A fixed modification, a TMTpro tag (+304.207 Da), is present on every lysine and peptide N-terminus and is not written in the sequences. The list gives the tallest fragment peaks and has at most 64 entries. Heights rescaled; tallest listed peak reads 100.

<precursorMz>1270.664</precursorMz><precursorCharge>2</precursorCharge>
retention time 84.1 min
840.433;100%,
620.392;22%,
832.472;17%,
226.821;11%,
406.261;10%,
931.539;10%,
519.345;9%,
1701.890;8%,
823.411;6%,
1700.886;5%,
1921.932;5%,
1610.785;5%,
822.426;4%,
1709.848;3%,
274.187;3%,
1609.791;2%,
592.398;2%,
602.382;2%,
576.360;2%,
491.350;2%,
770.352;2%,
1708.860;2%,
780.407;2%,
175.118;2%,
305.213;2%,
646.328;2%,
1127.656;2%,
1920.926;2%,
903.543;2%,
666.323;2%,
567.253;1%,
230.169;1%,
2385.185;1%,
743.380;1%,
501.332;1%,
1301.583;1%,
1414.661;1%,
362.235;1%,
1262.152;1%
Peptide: TLTPDVPVLSEEDPPGWEVR, probability 99%
Modifications: only the fixed ones; Calculated mass: 2539.3131 Da; Cleavages seen: 11 of 19; Precursor neutral mass: 2539.313 Da
Assigned peaks:
y1 +R	175.12
y2 +V	274.19
y5 +GWE	646.33
y6 +P	743.38
y7 +P	840.43
y14	1609.79
y15 +V	1708.86
y17 +PD	1920.93
b1 +T	406.26
b2 +L	519.35
b3 +T	620.39
b5 +PD	832.47
b6 +V	931.54
b8 +PV	1127.66
b13	1700.89
y7-H2O	822.43
y7-NH3	823.41
b2-H2O	501.33
b3-H2O	602.38
a2	491.35
a3	592.40
a6	903.54
prec-NH3²⁺	1262.15
PPGWE internal	567.25
PPGWEV internal	666.32
whole tag	305.21
y14 iso1	1610.79
b13 iso1	1701.89

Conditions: Proteolysis was carried out with trypsin. Instrument used: Orbitrap Fusion Lumos.